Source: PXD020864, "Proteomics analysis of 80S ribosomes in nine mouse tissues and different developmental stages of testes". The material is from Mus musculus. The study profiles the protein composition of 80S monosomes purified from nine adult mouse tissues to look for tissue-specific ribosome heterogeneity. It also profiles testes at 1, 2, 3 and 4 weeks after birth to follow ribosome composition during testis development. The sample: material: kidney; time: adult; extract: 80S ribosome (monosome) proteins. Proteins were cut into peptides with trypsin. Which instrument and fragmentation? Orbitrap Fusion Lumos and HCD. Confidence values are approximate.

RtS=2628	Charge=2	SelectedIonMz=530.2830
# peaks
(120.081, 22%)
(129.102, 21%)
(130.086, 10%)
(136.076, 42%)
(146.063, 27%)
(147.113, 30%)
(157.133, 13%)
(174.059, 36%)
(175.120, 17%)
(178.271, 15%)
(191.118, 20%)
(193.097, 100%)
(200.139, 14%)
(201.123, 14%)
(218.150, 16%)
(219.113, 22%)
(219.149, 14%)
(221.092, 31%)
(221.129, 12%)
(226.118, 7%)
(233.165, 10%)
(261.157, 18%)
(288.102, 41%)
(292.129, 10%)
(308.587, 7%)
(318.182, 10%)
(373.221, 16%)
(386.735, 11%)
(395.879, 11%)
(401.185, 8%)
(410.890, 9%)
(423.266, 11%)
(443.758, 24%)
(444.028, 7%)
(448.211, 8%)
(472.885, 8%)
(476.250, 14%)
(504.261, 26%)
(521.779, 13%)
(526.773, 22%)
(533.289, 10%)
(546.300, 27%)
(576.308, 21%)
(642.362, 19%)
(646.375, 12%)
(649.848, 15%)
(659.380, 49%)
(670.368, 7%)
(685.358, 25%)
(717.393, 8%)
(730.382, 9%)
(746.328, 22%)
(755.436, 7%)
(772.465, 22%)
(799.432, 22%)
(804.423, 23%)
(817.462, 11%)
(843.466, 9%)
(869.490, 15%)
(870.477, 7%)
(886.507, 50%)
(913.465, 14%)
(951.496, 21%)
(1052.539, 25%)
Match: [+42.0106]-MNIIRENK (near certain, 99%)
Modifications: acetylation on the N-terminus | Elemental formula: C44H78N14O14S | Calculated monoisotopic mass: 1058.5543 Da | Precursor mass error: -2.7 ppm | Explained intensity: 37% | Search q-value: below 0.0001 | From protein: DnaJ heat shock protein family (Hsp40) member C13 (Dnajc13, D4AFX7) | Position in protein: 1-8 | Observed mass: 1058.551 Da
Fragment matches: y1 147.113, y2 261.157, y4 546.300, y5 659.380, y6 772.465, y6(2+) 386.735, y7 886.507, y7(2+) 443.758, b1 174.059, b2 288.102, b3 401.185, b5 670.368, b7 913.465, y1-H2O 129.102, y1-NH3 130.086, y5-NH3 642.362, y6-NH3 755.436, y7-NH3 869.490, a1 146.063, prec-NH3(2+) 521.779